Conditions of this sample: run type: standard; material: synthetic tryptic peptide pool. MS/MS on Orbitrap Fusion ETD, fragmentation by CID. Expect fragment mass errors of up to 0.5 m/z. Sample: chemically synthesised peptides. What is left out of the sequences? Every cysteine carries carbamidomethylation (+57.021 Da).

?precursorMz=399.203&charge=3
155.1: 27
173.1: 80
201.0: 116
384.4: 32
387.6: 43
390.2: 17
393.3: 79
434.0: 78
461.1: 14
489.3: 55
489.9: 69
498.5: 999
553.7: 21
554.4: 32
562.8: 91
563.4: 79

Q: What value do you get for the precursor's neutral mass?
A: Taking the proton mass 1.00728 off the m/z and then multiplying by 3 gives 1194.587 Da.

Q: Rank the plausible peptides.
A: AEEVWMKFR - very strong

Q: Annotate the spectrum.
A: y_5(2+) (384.4), y_6(2+) (434.0), y_7(2+) (498.5), y_8(2+) (562.8), b_2 (201.0), y_7-18(2+) (489.3), y_8-18(2+) (553.7), a_2 (173.1), precursor-18(3+) (393.3)

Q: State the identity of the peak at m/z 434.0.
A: m/z 434.0 is y_6(2+): the last 6 residues (VWMKFR), charge 2+.

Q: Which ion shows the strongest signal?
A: The m/z 498.5 peak is y_7(2+), meaning the last 7 residues (EVWMKFR), charge 2+.

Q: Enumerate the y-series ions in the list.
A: y5, y6, y7 and y8.

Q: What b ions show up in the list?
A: b2.